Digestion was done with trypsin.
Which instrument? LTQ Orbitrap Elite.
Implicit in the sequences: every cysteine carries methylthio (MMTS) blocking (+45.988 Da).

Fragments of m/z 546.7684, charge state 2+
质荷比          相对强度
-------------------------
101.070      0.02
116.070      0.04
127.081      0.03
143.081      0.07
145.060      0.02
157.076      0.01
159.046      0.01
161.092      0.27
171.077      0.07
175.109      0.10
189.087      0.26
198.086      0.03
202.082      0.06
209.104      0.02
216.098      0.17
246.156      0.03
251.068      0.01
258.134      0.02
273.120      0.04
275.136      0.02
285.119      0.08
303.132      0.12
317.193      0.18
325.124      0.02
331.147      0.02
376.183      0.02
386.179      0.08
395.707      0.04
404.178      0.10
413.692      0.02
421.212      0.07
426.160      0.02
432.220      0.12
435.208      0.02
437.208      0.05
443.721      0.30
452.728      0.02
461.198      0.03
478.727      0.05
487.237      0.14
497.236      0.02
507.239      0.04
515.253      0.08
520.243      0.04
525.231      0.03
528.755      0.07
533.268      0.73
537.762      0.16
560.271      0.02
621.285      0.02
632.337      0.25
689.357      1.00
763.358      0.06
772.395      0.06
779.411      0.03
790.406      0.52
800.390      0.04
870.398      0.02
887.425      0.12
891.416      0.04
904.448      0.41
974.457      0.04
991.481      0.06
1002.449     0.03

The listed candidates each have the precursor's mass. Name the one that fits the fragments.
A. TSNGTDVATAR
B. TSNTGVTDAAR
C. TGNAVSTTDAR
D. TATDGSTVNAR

Pick B, TSNTGVTDAAR.

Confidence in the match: very high
Fragment assignments: 246.16 [y2], 317.19 [y3], 432.22 [y4], 533.27 [y5], 632.34 [y6], 689.36 [y7], 790.41 [y8], 395.71 [y8++], 904.45 [y9], 452.73 [y9++], 991.48 [y10], 189.09 [b2], 303.13 [b3], 404.18 [b4], 461.20 [b5], 560.27 [b6], 515.25 [y5-H2O], 258.13 [y5-H2O++], 772.40 [y8-H2O], 887.43 [y9-NH3], 443.72 [y9-H2O++], 974.46 [y10-NH3], 487.24 [y10-H2O++], 171.08 [b2-H2O], 285.12 [b3-H2O], 161.09 [a2], 275.14 [a3], 376.18 [a4], 537.76 [p-H2O++], 143.08 [AA internal], 198.09 [NT-H2O internal], 202.08 [SN internal], 216.10 [NT internal], 273.12 [NTG internal]